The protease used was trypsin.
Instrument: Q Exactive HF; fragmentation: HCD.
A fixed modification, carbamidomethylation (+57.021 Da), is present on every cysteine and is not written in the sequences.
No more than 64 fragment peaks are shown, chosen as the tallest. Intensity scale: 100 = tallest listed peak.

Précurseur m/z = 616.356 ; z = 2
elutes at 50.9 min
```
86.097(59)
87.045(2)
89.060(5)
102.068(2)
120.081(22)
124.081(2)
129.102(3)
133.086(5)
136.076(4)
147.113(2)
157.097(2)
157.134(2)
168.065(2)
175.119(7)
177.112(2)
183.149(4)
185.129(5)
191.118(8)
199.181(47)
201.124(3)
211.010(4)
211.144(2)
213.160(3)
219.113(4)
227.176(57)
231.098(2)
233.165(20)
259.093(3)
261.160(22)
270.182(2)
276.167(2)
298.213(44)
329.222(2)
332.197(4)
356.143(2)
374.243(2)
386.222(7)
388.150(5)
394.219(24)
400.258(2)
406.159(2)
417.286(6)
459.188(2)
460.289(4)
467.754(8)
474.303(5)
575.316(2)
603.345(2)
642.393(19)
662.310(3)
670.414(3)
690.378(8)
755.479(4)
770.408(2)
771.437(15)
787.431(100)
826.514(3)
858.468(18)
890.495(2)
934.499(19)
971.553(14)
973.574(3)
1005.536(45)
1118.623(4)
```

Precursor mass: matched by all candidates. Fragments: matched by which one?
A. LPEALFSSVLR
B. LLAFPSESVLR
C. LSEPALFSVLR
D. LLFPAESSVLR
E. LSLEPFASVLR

Option B. A count of matched b and y ions gives 4 for A, 12 for B, 4 for C, 8 for D and 4 for E.

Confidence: 99%
Assigned peaks:
L/I immonium: 86.10
F immonium: 120.08
internal LA-CO: 157.13
y1: 175.12
internal LA: 185.13
internal AF-CO: 191.12
a2: 199.18
internal VL: 213.16
internal AF: 219.11
b2: 227.18
b3: 298.21
internal LAF: 332.20
y7²⁺: 394.22
y8²⁺: 467.75
y4: 474.30
y5: 603.35
y6: 690.38
y7-NH3: 770.41
y7: 787.43
y8: 934.50
y9: 1005.54
y10: 1118.62